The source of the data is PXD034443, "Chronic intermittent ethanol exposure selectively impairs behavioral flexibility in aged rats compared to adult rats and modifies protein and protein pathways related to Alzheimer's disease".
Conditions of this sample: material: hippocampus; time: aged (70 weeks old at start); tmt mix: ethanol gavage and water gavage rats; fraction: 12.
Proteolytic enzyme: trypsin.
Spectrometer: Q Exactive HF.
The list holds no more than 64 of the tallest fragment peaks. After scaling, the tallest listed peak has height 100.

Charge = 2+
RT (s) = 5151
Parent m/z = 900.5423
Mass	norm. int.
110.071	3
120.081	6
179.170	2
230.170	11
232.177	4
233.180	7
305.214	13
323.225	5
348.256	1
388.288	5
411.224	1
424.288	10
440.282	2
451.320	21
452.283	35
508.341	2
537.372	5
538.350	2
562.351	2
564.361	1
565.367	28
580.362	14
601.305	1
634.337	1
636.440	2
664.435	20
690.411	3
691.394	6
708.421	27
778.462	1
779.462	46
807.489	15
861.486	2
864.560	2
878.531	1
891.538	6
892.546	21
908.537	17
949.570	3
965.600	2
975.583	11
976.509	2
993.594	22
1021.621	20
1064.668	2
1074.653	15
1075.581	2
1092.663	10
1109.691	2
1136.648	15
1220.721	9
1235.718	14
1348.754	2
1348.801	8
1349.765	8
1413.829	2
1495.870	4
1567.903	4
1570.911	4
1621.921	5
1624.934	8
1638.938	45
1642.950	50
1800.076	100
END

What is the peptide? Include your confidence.
(tmtpro)-FIVDLTVQEK(tmtpro)
Estimated confidence: 99%

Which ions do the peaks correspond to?
120.081	imm F
305.214	cleaved tag
424.288	a1
451.320	y1
452.283	b1
537.372	a2
562.351	y2-H2O
565.367	b2
580.362	y2
636.440	a3
664.435	b3
690.411	y3-H2O
691.394	y3-NH3
708.421	y3
779.462	b4
807.489	y4
891.538	prec-H2O^2
892.546	b5
908.537	y5
965.600	a6
975.583	b6-H2O
993.594	b6
1021.621	y6
1064.668	a7
1074.653	b7-H2O
1092.663	b7
1136.648	y7
1220.721	b8
1235.718	y8
1348.801	y9
1349.765	b9
1800.076	prec

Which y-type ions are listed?
y1, y2, y3, y4, y5, y6, y7, y8 and y9.

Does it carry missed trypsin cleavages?
No, none.

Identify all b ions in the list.
b1, b2, b3, b4, b5, b6, b7, b8 and b9.